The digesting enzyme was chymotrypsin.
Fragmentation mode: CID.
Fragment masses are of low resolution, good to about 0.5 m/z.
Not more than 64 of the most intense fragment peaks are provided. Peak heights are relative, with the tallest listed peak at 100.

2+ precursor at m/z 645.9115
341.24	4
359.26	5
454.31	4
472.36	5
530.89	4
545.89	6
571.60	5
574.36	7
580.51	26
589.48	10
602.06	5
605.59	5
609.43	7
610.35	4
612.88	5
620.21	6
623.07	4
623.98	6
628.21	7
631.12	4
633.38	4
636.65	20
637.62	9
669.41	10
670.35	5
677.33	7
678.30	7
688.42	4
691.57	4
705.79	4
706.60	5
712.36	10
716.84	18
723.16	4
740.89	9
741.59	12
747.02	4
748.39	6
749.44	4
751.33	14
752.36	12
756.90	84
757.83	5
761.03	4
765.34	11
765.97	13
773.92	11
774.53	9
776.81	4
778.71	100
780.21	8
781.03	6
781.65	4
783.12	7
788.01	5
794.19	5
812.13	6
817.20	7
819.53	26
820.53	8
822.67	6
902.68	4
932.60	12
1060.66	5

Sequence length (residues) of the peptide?
Length: 12 residues.

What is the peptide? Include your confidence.
  LSASLPIHIKVL 0.99

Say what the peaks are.
609.43,y5
589.48,y11^2
1060.66,b10
580.51,b11^2 or y11-H2O^2
819.53,y7 or b8
932.60,y8 or b9

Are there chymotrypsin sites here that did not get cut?
The sequence shows 1: after L1.

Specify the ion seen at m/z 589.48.
m/z 589.48 = y11^2; the last 11 residues (SASLPIHIKVL), charge 2+.